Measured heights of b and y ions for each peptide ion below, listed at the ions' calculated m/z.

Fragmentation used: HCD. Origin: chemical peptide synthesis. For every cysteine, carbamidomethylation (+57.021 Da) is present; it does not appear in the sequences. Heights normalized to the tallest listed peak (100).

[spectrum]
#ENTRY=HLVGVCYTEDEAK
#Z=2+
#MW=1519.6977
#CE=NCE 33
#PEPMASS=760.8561
No.;m/e;rel_int;Annotation
1;147.113;11;y1+
2;218.150;16;y2+
3;251.150;100;b2+
4;347.193;5;y3+
5;350.219;17;b3+
6;407.240;6;b4+
7;462.219;9;y4+
8;465.729;2;b8++
9;506.309;11;b5+
10;591.262;7;y5+
11;666.339;6;b6+
12;692.310;11;y6+
13;829.403;5;b7+
14;855.373;7;y7+
15;930.450;2;b8+
16;1015.404;18;y8+
17;1059.493;2;b9+
18;1114.472;4;y9+
19;1171.494;34;y10+
20;1174.520;5;b10+
21;1270.562;55;y11+
22;1303.562;4;b11+
23;1374.599;2;b12+
24;1383.646;12;y12+

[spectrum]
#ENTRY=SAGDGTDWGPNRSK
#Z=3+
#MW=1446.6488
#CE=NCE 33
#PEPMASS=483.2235
No.;m/e;rel_int;Annotation
1;147.113;9;y1+
2;159.076;53;b2+
3;216.098;4;b3+
4;234.145;7;y2+
5;301.174;6;y5++
6;329.685;6;y6++
7;331.125;7;b4+
8;390.246;4;y3+
9;422.725;25;y7++
10;480.238;12;y8++
11;504.289;4;y4+
12;530.762;9;y9++
13;559.273;44;y10++
14;601.342;41;y5+
15;616.786;19;y11++
16;645.297;87;y12++
17;658.363;100;y6+
18;680.816;15;y13++
19;844.442;59;y7+
20;959.469;19;y8+
21;1117.538;1;y10+

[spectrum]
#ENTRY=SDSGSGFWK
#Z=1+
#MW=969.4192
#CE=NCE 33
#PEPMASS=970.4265
No.;m/e;rel_int;Annotation
1;147.113;14;y1+
2;203.066;6;b2+
3;333.192;100;y2+
4;347.120;6;b4+
5;434.152;4;b5+
6;480.261;28;y3+
7;491.173;23;b6+
8;537.282;33;y4+
9;624.314;18;y5+
10;638.242;29;b7+
11;681.336;17;y6+
12;768.367;54;y7+
13;824.321;15;b8+
14;883.394;4;y8+

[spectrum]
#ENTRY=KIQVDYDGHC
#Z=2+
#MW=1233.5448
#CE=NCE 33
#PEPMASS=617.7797
No.;m/e;rel_int;Annotation
1;179.048;56;y1+
2;242.186;29;b2+
3;316.107;88;y2+
4;370.245;26;b3+
5;373.129;100;y3+
6;469.313;18;b4+
7;488.156;62;y4+
8;497.190;3;y8++
9;528.759;21;b9++
10;584.340;21;b5+
11;651.219;65;y5+
12;747.404;9;b6+
13;766.246;94;y6+
14;862.430;21;b7+
15;865.315;88;y7+
16;919.452;41;b8+
17;993.373;65;y8+
18;1056.511;12;b9+
19;1106.457;50;y9+

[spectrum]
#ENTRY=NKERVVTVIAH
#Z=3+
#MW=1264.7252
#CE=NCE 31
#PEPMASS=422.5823
No.;m/e;rel_int;Annotation
1;156.077;100;y1+
2;227.114;21;y2+
3;264.648;3;b4++
4;314.182;2;b5++
5;340.198;10;y3+
6;363.716;2;b6++
7;414.240;3;b7++
8;439.266;5;y4+
9;447.780;4;y8++
10;463.775;7;b8++
11;512.301;21;y9++
12;528.289;1;b4+
13;540.314;9;y5+
14;576.348;7;y10++
15;627.357;1;b5+
16;726.426;1;b6+
17;827.473;2;b7+
18;926.542;7;b8+
19;1039.626;1;b9+

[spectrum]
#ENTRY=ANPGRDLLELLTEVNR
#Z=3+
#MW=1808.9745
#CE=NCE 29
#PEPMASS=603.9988
No.;m/e;rel_int;Annotation
1;175.119;4;y1+
2;186.087;18;b2+
3;289.162;5;y2+
4;309.664;6;y5++
5;362.690;2;b7++
6;366.206;4;y6++
7;388.230;19;y3+
8;419.233;5;b8++
9;483.754;21;b9++
10;496.263;2;b5+
11;517.273;27;y4+
12;540.296;18;b10++
13;596.838;4;b11++
14;611.290;1;b6+
15;618.321;100;y5+
16;647.362;5;b12++
17;724.374;6;b7+
18;731.405;41;y6+
19;761.417;1;b14++
20;764.428;2;y13++
21;812.954;80;y14++
22;837.458;9;b8+
23;844.489;15;y7+
24;966.500;37;b9+
25;973.531;7;y8+
26;1079.584;20;b10+
27;1192.668;3;b11+

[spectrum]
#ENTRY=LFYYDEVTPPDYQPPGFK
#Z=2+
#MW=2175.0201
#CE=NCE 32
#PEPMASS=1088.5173
No.;m/e;rel_int;Annotation
1;147.113;1;y1+
2;261.160;25;b2+
3;351.203;3;y3+
4;424.223;11;b3+
5;448.255;11;y4+
6;545.308;100;y5+
7;573.285;5;y10++
8;587.286;2;b4+
9;673.367;3;y6+
10;702.313;5;b5+
11;831.356;2;b6+
12;836.430;6;y7+
13;930.424;2;b7+
14;951.457;3;y8+
15;1031.472;2;b8+
16;1048.510;7;y9+
17;1128.525;4;b9+
18;1145.563;70;y10+
19;1246.610;21;y11+
20;1345.679;5;y12+
21;1474.721;2;y13+
22;1589.748;3;y14+

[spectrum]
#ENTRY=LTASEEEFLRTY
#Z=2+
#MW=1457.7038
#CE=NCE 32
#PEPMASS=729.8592
No.;m/e;rel_int;Annotation
1;182.081;7;y1+
2;215.139;47;b2+
3;283.129;15;y2+
4;286.176;2;b3+
5;373.208;5;b4+
6;439.230;51;y3+
7;502.251;3;b5+
8;552.314;33;y4+
9;631.293;3;b6+
10;699.382;57;y5+
11;760.336;3;b7+
12;828.425;66;y6+
13;907.404;2;b8+
14;957.468;93;y7+
15;1086.510;49;y8+
16;1173.542;91;y9+
17;1176.589;8;b10+
18;1244.579;100;y10+
19;1345.627;20;y11+

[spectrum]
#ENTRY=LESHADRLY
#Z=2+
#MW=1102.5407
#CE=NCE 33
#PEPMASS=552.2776
No.;m/e;rel_int;Annotation
1;182.081;100;y1+
2;243.134;48;b2+
3;295.165;7;y2+
4;327.148;4;b6++
5;330.166;4;b3+
6;387.698;99;y6++
7;405.199;24;b7++
8;431.214;50;y7++
9;451.266;60;y3+
10;467.225;5;b4+
11;495.736;13;y8++

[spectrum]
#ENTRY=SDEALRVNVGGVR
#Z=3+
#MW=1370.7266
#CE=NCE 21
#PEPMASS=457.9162
No.;m/e;rel_int;Annotation
1;175.119;1;y1+
2;203.066;26;b2+
3;331.209;2;y3+
4;332.109;9;b3+
5;336.669;3;b6++
6;388.230;16;y4+
7;403.146;4;b4+
8;428.759;13;y8++
9;443.225;4;b8++
10;485.301;32;y9++
11;487.299;4;y5+
12;492.759;3;b9++
13;520.820;48;y10++
14;585.341;100;y11++
15;601.342;3;y6+
16;642.855;13;y12++
17;672.331;2;b6+
18;700.410;1;y7+
19;771.400;1;b7+
20;885.442;3;b8+